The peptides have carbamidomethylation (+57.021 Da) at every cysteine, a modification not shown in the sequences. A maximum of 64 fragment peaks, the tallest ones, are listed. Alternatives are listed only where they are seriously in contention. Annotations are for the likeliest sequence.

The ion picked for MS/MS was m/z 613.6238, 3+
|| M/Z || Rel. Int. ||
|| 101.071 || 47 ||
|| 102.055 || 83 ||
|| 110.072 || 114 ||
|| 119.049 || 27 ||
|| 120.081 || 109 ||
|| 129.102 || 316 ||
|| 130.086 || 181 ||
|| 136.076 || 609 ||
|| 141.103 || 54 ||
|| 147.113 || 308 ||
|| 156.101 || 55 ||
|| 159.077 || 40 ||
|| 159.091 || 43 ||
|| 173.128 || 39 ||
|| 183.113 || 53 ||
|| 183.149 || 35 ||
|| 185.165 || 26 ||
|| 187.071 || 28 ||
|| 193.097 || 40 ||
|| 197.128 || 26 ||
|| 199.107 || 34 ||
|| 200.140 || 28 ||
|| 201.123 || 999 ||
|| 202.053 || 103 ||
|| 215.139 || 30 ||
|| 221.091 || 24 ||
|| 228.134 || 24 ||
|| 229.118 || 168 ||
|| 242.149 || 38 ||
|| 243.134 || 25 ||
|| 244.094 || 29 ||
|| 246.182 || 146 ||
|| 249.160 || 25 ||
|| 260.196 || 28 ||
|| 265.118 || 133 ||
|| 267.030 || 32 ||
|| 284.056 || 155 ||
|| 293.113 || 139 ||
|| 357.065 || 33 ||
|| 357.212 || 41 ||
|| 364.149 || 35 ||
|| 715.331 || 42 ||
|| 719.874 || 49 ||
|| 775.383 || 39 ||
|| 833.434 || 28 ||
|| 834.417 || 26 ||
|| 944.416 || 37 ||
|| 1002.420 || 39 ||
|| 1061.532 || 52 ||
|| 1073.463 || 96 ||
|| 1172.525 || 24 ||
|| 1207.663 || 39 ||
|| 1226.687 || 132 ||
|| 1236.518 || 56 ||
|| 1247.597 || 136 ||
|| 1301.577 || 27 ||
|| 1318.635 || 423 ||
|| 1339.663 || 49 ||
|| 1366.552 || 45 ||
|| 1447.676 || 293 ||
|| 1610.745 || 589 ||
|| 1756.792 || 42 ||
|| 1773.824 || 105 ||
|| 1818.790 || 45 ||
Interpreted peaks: 147.113 y1, 246.182 y2, 1061.532 y9, 1247.597 y11, 1318.635 y12, 1447.676 y13, 1610.745 y14, 229.118 b2, 129.102 y1-H2O, 130.086 y1-NH3, 357.212 y3-H2O, 715.331 y13-H2O++, 201.123 a2, 159.077 internal-GT, 187.071 internal-GE, 265.118 internal-YE-CO, 293.113 internal-YE, 364.149 internal-YEA, 102.055 imm E, 136.076 imm Y, 159.091 imm W
Proposed peptide: DIYEAGEARWGTDEVK (90%)
Elemental formula: C80H119N21O29
Theoretical neutral mass: 1837.8483 Da
Mass error: +0.7 ppm
Bonds covered: 7 of 15
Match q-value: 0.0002
Taxon: Danio rerio
Neutral mass: 1837.850 Da

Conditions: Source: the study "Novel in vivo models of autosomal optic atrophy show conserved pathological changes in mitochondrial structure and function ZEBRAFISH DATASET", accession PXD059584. The sample material stems from Danio rerio. Sample conditions: material: larval heads. The enzyme used for digestion was trypsin. The instrument used was Q Exactive. Note that fragments of known charge are reported as if singly charged.